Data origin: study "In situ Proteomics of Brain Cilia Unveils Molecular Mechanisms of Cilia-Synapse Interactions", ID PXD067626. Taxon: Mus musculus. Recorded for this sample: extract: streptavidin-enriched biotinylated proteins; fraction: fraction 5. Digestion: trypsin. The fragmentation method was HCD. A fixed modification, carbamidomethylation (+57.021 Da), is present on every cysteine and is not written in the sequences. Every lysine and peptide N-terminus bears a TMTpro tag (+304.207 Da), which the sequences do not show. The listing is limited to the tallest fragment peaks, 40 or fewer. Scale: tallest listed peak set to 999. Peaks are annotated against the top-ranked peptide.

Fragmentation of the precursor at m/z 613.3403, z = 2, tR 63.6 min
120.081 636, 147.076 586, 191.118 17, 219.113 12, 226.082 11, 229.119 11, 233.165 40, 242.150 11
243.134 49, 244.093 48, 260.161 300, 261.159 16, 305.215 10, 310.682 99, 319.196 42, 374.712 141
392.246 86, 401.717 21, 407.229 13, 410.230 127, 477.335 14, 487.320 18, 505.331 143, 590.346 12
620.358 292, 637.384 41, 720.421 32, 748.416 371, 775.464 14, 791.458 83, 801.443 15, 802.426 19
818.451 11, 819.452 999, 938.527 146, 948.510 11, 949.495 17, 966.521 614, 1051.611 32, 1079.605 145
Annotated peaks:
120.081 F immonium
147.076 y1
191.118 int. AF-CO
219.113 int. AF
229.119 int. ID
233.165 int. FL-CO
242.150 y2-H2O
243.134 y2-NH3
244.093 int. DQ
260.161 y2
261.159 int. FL
305.215 intact tag
392.246 b1
407.229 y3
477.335 a2
487.320 b2-H2O
505.331 b2
620.358 b3
720.421 a4
748.416 b4
791.458 a5
801.443 b5-H2O
802.426 b5-NH3
819.452 b5
938.527 a6
948.510 b6-H2O
949.495 b6-NH3
966.521 b6
1051.611 a7
1079.605 b7
Best match: SIDQAFLQ (confidence 99%)
Molecular formula: C49[13C]7H89N11[15N]2O17
Calculated monoisotopic mass: 1224.6675 Da
Mass error: -1.2 ppm
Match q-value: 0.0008
Protein match: Protein SCAI (Scai, Q8C8N2)
Position in protein: 523-530
Order not shown by the fragments: none